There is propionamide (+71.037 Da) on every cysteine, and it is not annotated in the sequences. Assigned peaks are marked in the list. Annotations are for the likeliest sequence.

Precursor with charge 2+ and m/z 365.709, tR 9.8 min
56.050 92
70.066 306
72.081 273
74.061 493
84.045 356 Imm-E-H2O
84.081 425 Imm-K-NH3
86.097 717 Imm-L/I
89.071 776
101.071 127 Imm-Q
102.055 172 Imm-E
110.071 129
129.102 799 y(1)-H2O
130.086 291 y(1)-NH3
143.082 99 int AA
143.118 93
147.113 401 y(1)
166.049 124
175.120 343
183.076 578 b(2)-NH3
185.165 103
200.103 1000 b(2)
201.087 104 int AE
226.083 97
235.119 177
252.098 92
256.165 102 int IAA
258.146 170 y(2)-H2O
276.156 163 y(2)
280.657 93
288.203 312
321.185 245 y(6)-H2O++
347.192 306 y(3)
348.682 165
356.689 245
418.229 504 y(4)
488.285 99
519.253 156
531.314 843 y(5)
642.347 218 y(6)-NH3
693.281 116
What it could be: {"AQIAAEK": "99%"}
Mods: none
Matched intensity: 64%
Source protein: Laminin subunit beta-1 (LAMB1, F1MNT4)
Protein positions: 1605-1611
Organism: Bos taurus
Residues the ladder does not order: A1-Q2

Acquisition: The sample derives from Bos taurus. Conditions of this sample: strain: German Holstein; material: kidney cortex and medulla; medium: total mixed ration, 15% crude protein. The digesting enzyme was trypsin. The mass spectrometer used for acquisition was Q Exactive HF.